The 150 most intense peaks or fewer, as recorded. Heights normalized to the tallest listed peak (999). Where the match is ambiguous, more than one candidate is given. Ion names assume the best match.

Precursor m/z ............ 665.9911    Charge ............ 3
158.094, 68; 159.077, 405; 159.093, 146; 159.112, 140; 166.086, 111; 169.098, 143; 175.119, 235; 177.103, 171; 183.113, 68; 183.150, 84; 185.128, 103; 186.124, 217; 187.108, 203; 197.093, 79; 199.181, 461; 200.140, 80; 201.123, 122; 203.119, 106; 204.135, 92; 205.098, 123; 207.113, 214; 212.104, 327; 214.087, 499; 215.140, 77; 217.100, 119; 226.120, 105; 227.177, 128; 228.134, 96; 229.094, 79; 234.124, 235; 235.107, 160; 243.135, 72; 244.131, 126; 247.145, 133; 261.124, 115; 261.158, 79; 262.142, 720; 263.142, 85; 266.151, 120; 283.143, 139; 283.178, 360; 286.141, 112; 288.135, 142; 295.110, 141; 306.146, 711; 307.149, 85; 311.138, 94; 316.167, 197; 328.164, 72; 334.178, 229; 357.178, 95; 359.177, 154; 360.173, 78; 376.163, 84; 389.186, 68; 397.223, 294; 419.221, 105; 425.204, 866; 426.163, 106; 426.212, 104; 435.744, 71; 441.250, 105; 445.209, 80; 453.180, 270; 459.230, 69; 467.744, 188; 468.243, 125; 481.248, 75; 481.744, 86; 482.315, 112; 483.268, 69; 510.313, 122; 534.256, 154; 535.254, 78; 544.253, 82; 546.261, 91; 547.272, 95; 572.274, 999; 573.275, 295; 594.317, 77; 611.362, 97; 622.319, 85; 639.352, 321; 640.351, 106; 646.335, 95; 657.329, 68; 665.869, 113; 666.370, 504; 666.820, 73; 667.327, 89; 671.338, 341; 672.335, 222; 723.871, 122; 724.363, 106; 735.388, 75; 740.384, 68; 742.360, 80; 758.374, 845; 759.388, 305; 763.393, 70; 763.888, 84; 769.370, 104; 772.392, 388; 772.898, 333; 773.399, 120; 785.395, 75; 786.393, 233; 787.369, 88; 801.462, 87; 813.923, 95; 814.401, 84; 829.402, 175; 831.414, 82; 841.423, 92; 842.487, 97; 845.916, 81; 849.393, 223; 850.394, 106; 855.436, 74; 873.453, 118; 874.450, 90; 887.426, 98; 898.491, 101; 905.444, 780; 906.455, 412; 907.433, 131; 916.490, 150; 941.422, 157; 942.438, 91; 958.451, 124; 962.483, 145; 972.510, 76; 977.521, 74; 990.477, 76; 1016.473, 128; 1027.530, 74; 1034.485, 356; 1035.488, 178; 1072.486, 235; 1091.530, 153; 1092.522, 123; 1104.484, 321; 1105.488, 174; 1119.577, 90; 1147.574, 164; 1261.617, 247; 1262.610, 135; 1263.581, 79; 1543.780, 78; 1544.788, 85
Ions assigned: 262.142 y2, 425.204 y3, 572.274 y4, 671.338 y5, 758.374 y6, 905.444 y7, 1034.485 y8, 1147.574 y9, 1261.617 y10, 723.871 y11++, 1543.780 y12, 772.392 y12++, 845.916 y13++, 159.077 b2, 306.146 b3, 453.180 b4, 849.393 b7, 962.483 b8, 481.744 b8++, 1091.530 b9, 546.261 b9++, 786.393 b13++, 244.131 y2-H2O, 887.426 y7-H2O, 1016.473 y8-H2O, 763.393 y12-H2O++, 763.888 y12-NH3++, 288.135 b3-H2O, 389.186 b4-CH4SO, 359.177 b6-H2O++, 785.395 b7-CH4SO, 1027.530 b9-CH4SO, 159.112 int SV-CO, 169.098 int SV-H2O, 177.103 int GF-CO, 187.108 int SV, 200.140 int NL-CO, 205.098 int GF, 207.113 int FS-CO, 215.140 int LE-CO, 217.100 int FS-H2O, 228.134 int NL, 235.107 int FS, 243.135 int LE, 247.145 int VF, 283.143 int FY-CO, 283.178 int PK(+57.02), 295.110 int FM(+15.99), 311.138 int FY, 316.167 int FSV-H2O, 334.178 int FSV, 357.178 int NLE, 397.223 int PK(+57.02)N, 481.248 int FSVF, 544.253 int M(+15.99)PK(+57.02)N, 639.352 int PK(+57.02)NLE, 307.149 b3 M+1, 573.275 y4 M+1, 640.351 int PK(+57.02)NLE M+1, 672.335 y5 M+1, 772.898 y12++ M+1, 773.399 y12++ M+2, 850.394 b7 M+1, 906.455 y7 M+1, 1035.488 y8 M+1, 1262.610 y10 M+1, 1544.788 y12 M+1
Ranked matches:
1) TGFM(+15.99)PK(+57.02)NLEFSVFYDK, probable
Precursor error: +3.3 ppm
Matched intensity: 59%
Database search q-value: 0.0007
Observed mass: 1994.951 Da
Order taken from the database: T1-G2, D15-K16

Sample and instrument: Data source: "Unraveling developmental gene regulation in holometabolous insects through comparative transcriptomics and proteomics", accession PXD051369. The sample derives from Bombyx mori. Experimental condition: material: whole animal; time: pupa, day 3 post-pupation; stage: pupa. Digestion enzyme: trypsin. Spectra from Orbitrap Exploris 480, fragmentation method HCD.